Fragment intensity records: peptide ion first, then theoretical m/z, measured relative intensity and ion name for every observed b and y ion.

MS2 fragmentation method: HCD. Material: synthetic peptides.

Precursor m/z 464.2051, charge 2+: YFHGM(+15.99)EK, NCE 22
(147.113,10) "y1"; (276.155,4) "y2";
(309.139,100) "y5^2+"; (311.139,19) "b2";
(382.673,33) "y6^2+"; (423.191,4) "y3";
(448.198,21) "b3"; (480.212,34) "y4";
(617.271,77) "y5"; (764.340,9) "y6";
(781.297,7) "b6"

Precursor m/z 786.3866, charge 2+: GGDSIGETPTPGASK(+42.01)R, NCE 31
(175.119,3) "y1"; (230.077,4) "b3";
(317.109,14) "b4"; (345.224,2) "y2";
(428.238,2) "y8^2+"; (430.193,4) "b5";
(432.257,4) "y3"; (478.762,2) "y9^2+";
(560.315,3) "y5"; (616.257,3) "b7";
(657.368,40) "y6"; (717.305,4) "b8";
(758.416,5) "y7"; (855.468,100) "y8";
(915.405,2) "b10"; (956.516,38) "y9";
(1085.559,11) "y10"; (1142.580,65) "y11";
(1255.664,3) "y12"

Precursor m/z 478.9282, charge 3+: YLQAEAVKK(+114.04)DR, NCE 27
(175.119,3) "y1"; (277.155,14) "b2";
(290.146,2) "y2"; (330.693,1) "y4^2+";
(405.213,2) "b3"; (415.746,5) "y6^2+";
(480.267,6) "y7^2+"; (515.786,36) "y8^2+";
(532.284,6) "y3"; (579.815,100) "y9^2+";
(636.357,46) "y10^2+"; (660.379,14) "y4";
(759.447,3) "y5"; (830.484,5) "y6";
(959.527,4) "y7"; (1030.564,3) "y8"

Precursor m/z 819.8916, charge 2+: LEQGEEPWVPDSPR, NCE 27
(175.119,2) "y1"; (243.134,7) "b2";
(272.172,3) "y2"; (359.204,12) "y3";
(371.193,7) "b3"; (428.214,2) "b4";
(474.231,1) "y4"; (477.246,4) "y8^2+";
(557.257,5) "b5"; (571.283,100) "y5";
(670.352,8) "y6"; (686.299,9) "b6";
(698.828,4) "y12^2+"; (856.431,4) "y7";
(953.484,63) "y8"; (969.431,4) "b8";
(1068.500,15) "b9"; (1082.526,16) "y9";
(1211.569,4) "y10"; (1268.591,16) "y11";
(1396.649,4) "y12"

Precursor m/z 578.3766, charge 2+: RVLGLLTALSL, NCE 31
(132.102,21) "y1"; (219.134,80) "y2";
(326.729,3) "b6^2+"; (332.218,5) "y3";
(377.253,18) "b7^2+"; (412.771,14) "b8^2+";
(469.313,4) "b9^2+"; (512.829,26) "b10^2+";
(539.366,17) "b5"; (652.450,22) "b6";
(753.498,25) "b7"; (824.535,100) "b8";
(937.619,71) "b9"; (1024.651,12) "b10"

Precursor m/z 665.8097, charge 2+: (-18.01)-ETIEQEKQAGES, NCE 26
(106.050,28) "y1"; (235.092,21) "y2";
(292.114,26) "y3"; (326.171,46) "b3";
(363.151,20) "y4"; (420.709,6) "b7^2+";
(438.707,8) "y8^2+"; (455.214,67) "b4";
(484.738,36) "b8^2+"; (491.210,11) "y5";
(503.228,13) "y9^2+"; (520.256,42) "b9^2+";
(548.767,18) "b10^2+"; (559.770,4) "y10^2+";
(583.272,27) "b5"; (613.288,6) "b11^2+";
(619.305,69) "y6"; (712.315,63) "b6";
(748.347,65) "y7"; (840.410,18) "b7";
(876.406,42) "y8"; (968.468,72) "b8";
(1005.448,26) "y9"; (1039.505,100) "b9";
(1096.527,60) "b10"; (1225.570,14) "b11"

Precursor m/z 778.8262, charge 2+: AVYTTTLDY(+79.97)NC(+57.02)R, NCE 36
(171.113,42) "b2"; (175.119,19) "y1";
(334.176,16) "b3"; (335.150,12) "y2";
(435.224,7) "b4"; (449.193,20) "y3";
(460.670,9) "y6^2+"; (511.194,2) "y7^2+";
(692.222,80) "y4"; (807.249,100) "y5";
(920.333,85) "y6"; (1021.381,88) "y7";
(1122.429,78) "y8"; (1223.476,44) "y9";
(1386.540,14) "y10"

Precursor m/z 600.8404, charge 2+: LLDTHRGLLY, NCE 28
(182.081,20) "y1"; (227.175,25) "b2";
(295.165,20) "y2"; (342.202,13) "b3";
(379.719,3) "y6^2+"; (397.219,16) "b7^2+";
(430.243,13) "y7^2+"; (443.250,3) "b4";
(453.761,73) "b8^2+"; (487.756,36) "y8^2+";
(510.303,100) "b9^2+"; (544.298,43) "y9^2+";
(580.309,3) "b5"; (621.372,13) "y5";
(736.410,6) "b6"; (758.431,20) "y6";
(793.432,16) "b7"; (859.478,23) "y7";
(906.516,26) "b8"; (974.505,83) "y8";
(1019.600,7) "b9"; (1087.589,9) "y9"

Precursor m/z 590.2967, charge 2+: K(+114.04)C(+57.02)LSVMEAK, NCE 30
(147.113,36) "y1"; (218.150,70) "y2";
(347.193,20) "y3"; (403.176,23) "b2";
(478.233,38) "y4"; (516.260,26) "b3";
(577.301,17) "y5"; (603.292,8) "b4";
(664.333,71) "y6"; (702.360,20) "b5";
(777.417,100) "y7"; (833.401,15) "b6";
(937.448,76) "y8"; (962.443,22) "b7";
(1033.480,12) "b8"

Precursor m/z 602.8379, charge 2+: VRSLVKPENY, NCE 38
(182.081,9) "y1"; (256.177,6) "b2";
(296.124,14) "y2"; (343.209,5) "b3";
(390.758,13) "b7^2+"; (455.279,12) "b8^2+";
(456.293,16) "b4"; (512.301,5) "b9^2+";
(522.219,19) "y4"; (555.361,55) "b5";
(650.314,5) "y5"; (683.456,100) "b6";
(909.552,17) "b8"; (1023.595,1) "b9"

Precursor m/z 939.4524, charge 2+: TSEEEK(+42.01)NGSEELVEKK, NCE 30
(147.113,17) "y1"; (189.087,14) "b2";
(275.208,46) "y2"; (318.130,15) "b3";
(404.250,59) "y3"; (447.172,19) "b4";
(503.319,37) "y4"; (576.215,20) "b5";
(616.403,23) "y5"; (651.849,6) "y11^2+";
(716.370,26) "y12^2+"; (745.445,18) "y6";
(746.320,19) "b6"; (780.891,33) "y13^2+";
(845.413,20) "y14^2+"; (860.363,5) "b7";
(874.488,16) "y7"; (888.929,23) "y15^2+";
(961.520,22) "y8"; (1018.542,77) "y9";
(1132.584,100) "y10"; (1302.690,48) "y11";
(1431.733,24) "y12"; (1560.775,14) "y13"

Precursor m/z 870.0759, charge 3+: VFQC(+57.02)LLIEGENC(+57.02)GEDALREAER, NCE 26
(175.119,8) "y1"; (247.144,11) "b2";
(375.203,16) "b3"; (535.233,9) "b4";
(648.317,11) "b5"; (710.318,13) "y12^2+";
(761.401,8) "b6"; (803.350,68) "y14^2+";
(867.871,100) "y15^2+"; (874.486,6) "b7";
(924.413,98) "y16^2+"; (980.955,90) "y17^2+";
(1037.497,49) "y18^2+"; (1117.514,70) "y19^2+";
(1181.542,35) "y20^2+"; (1255.076,9) "y21^2+"